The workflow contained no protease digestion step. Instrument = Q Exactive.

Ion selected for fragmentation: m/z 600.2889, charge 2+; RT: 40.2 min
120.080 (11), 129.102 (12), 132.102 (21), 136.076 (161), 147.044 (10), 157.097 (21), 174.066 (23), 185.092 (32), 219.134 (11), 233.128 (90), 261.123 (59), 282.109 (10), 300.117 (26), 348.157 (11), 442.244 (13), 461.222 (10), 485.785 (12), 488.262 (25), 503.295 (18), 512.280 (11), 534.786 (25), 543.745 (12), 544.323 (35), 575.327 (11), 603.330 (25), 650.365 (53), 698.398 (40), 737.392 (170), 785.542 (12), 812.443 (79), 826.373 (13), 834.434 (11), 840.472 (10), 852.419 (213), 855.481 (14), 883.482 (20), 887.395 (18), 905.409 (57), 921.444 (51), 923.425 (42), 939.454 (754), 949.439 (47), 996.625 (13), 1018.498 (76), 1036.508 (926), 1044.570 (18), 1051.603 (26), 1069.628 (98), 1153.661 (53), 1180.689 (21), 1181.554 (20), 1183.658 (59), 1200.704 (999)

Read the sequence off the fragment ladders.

With a charge of 2+, the precursor at m/z 600.2889 amounts to 1198.563 Da as a neutral molecule.

Take water plus a proton (19.018) as the start and read the y series from the C-terminus:
y1 132.102: +113.084 = L/I
y2 219.134: +87.032 = S
y4 503.295: +284.161 = possibly Q + R
y5 650.365: +147.070 = F
y6 737.392: +87.027 = S
y7 852.419: +115.027 = D
y8 939.454: +87.035 = S
y9 1036.508: +97.054 = P
MH+ exceeds the last y ion by 163.06, corresponding to Y

b series, N-terminal residue first, counted from a proton (1.007):
b2 261.123: +260.116 = possibly L/I + M(+15.99), or P + Y
b3 348.157: +87.034 = S

Reading, N- to C-terminus: YPSDSF<gap 284.161>SL (unresolved stretches are given as masses). Leu and Ile weigh the same, so both are written L.

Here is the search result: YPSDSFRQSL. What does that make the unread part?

RQ accounts for the 284.161 gap (calc. 284.160).
Peptide mass: 1198.562 Da (calculated).

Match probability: 0.99
Ion assignments: y9 1036.508 | y8 939.454 | y7 852.419 | y6 737.392 | immonium Y 136.076 | a2 233.128 | y9-H2O 1018.498 | b2 261.123 | y5 650.365 | y8-H2O 921.444 | PS internal 185.092 | PSD internal 300.117 | PS-CO internal 157.097 | y1 132.102 | y4 503.295 | immonium F 120.080 | y2 219.134 | b3 348.157 | y8-H2O 2+ 461.222 | PSD-H2O internal 282.109
Likely co-fragmented peptide: RPYAPINANAI (2+, m/z 600.33): b4 488.262 | b6 698.398 | b7 812.443 | b8 883.482